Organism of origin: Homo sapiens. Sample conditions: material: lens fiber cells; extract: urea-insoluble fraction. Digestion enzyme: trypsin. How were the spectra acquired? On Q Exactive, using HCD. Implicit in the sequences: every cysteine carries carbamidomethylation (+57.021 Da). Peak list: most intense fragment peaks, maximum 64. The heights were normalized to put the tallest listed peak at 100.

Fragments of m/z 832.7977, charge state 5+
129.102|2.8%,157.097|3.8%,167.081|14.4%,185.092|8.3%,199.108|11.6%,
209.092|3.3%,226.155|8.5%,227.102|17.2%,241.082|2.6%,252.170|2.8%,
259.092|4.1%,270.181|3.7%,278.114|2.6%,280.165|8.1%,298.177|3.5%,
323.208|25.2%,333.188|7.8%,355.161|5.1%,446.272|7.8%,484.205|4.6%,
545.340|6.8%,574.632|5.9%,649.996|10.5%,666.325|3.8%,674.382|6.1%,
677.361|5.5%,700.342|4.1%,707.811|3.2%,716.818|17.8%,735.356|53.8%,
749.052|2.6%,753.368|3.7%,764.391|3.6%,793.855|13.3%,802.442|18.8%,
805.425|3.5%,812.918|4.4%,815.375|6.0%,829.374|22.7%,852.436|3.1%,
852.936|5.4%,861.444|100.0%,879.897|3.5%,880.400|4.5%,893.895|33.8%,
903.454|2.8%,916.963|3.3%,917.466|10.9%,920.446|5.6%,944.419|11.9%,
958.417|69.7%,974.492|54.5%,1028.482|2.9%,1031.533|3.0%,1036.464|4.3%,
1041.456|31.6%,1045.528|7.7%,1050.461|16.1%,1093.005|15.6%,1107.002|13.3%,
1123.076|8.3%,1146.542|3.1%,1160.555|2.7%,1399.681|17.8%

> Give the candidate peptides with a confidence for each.
DEESRRPCAMVTPGAEEPSIPEPPKPAADQDGAEVLGTR (0.99)

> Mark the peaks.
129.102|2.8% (unknown),157.097|3.8% (internal PS-CO),167.081|14.4% (internal PS-H2O),185.092|8.3% (internal PS),199.108|11.6% (internal TP),
209.092|3.3% (internal EP-H2O),226.155|8.5% (internal PK),227.102|17.2% (internal EP),241.082|2.6% (internal EE-H2O),252.170|2.8% (unknown),
259.092|4.1% (internal EE),270.181|3.7% (internal VLG),278.114|2.6% (unknown),280.165|8.1% (internal VTP-H2O),298.177|3.5% (internal VTP),
323.208|25.2% (internal PPK),333.188|7.8% (y3+),355.161|5.1% (internal PGAE),446.272|7.8% (y4+),484.205|4.6% (internal PGAEE),
545.340|6.8% (y5+),574.632|5.9% (y17+++),649.996|10.5% (y19+++),666.325|3.8% (unknown),674.382|6.1% (y6+),
677.361|5.5% (unknown),700.342|4.1% (y14++),707.811|3.2% (b12-H2O++),716.818|17.8% (b12++),735.356|53.8% (unknown),
749.052|2.6% (y22+++),753.368|3.7% (unknown),764.391|3.6% (y15++),793.855|13.3% (b14++),802.442|18.8% (y8+),
805.425|3.5% (unknown),812.918|4.4% (y16++),815.375|6.0% (unknown),829.374|22.7% (b15++),852.436|3.1% (y17-H2O++),
852.936|5.4% (y17-NH3++),861.444|100.0% (y17++),879.897|3.5% (unknown),880.400|4.5% (unknown),893.895|33.8% (b16++),
903.454|2.8% (unknown),916.963|3.3% (y18-H2O++),917.466|10.9% (y9+),920.446|5.6% (unknown),944.419|11.9% (unknown),
958.417|69.7% (b17++),974.492|54.5% (y19++),1028.482|2.9% (unknown),1031.533|3.0% (unknown),1036.464|4.3% (unknown),
1041.456|31.6% (b19-H2O++),1045.528|7.7% (y10+),1050.461|16.1% (b19++),1093.005|15.6% (unknown),1107.002|13.3% (b20++),
1123.076|8.3% (y22++),1146.542|3.1% (unknown),1160.555|2.7% (y11+),1399.681|17.8% (y14+)